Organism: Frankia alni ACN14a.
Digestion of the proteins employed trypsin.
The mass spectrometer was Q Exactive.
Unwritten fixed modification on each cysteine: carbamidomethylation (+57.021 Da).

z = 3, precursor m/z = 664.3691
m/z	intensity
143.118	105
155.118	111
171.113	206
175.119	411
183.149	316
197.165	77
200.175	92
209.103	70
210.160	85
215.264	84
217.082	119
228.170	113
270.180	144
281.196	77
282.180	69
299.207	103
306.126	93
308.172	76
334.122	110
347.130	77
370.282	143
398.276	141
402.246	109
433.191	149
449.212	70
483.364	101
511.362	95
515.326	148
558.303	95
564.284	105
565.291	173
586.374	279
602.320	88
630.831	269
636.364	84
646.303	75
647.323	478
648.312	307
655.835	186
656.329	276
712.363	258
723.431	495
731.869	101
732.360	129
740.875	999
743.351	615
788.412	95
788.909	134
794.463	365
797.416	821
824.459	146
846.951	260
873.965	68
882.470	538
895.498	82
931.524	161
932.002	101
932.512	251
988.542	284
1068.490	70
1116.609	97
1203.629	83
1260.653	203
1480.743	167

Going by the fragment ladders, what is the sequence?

The precursor has m/z 664.3691 and charge 3+, which gives a neutral mass of 1990.085 Da.

In the y series, reading runs from the C-terminus and begins at water plus a proton (19.018):
y1 175.119: +156.101 = R
y3 402.246: +227.127 = tentatively A + R, or L/I + N, or Q + V, order unknown
y4 515.326: +113.080 = L/I
y5 586.374: +71.048 = A
y6 723.431: +137.057 = H
y7 794.463: +71.032 = A
y8 931.524: +137.061 = H
y9 988.542: +57.018 = G
y10 1116.609: +128.067 = Q
y11 1203.629: +87.020 = S
y12 1260.653: +57.024 = G
y14 1480.743: +220.090 = tentatively G + Y, order unknown
Gap between the last y ion and the whole peptide (MH+): 510.35 = an open gap

In the b series, reading runs from the N-terminus and begins at a proton (1.007):
b2 228.170: +227.163 = tentatively K + V, order unknown
b3 299.207: +71.037 = A
b4 398.276: +99.069 = V
b5 511.362: +113.086 = L/I

Result: <227.163>AVL<220.090>GSQGHAHAL<227.127>R, incomplete where a mass is shown. Read L as L or I.

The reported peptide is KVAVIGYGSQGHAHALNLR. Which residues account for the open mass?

Gap 227.163 -> KV (227.163)
Gap 220.090 -> GY (220.085)
Gap 227.127 -> NL (227.127)
Peptide mass: 1990.086 Da (calculated).

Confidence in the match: 0.99
Labelled peaks: {"int VA-CO": 143.12, "int VA": 171.11, "y1": 175.12, "a2": 200.18, "int HA": 209.10, "b2-H2O": 210.16, "b2": 228.17, "int VAV": 270.18, "b3-H2O": 281.20, "b3-NH3": 282.18, "b3": 299.21, "a4": 370.28, "b4": 398.28, "y3": 402.25, "a5": 483.36, "b5": 511.36, "y4": 515.33, "y5": 586.37, "y11²⁺": 602.32, "y12²⁺": 630.83, "y13²⁺": 712.36, "y6": 723.43, "y14-H2O²⁺": 731.87, "y14-NH3²⁺": 732.36, "y14²⁺": 740.88, "y15-H2O²⁺": 788.41, "y15-NH3²⁺": 788.91, "y7": 794.46, "y15²⁺": 797.42, "y16²⁺": 846.95, "y17-NH3²⁺": 873.97, "y17²⁺": 882.47, "y8": 931.52, "y18²⁺": 932.00, "y9": 988.54, "y10": 1116.61, "y11": 1203.63, "y12": 1260.65, "y14": 1480.74}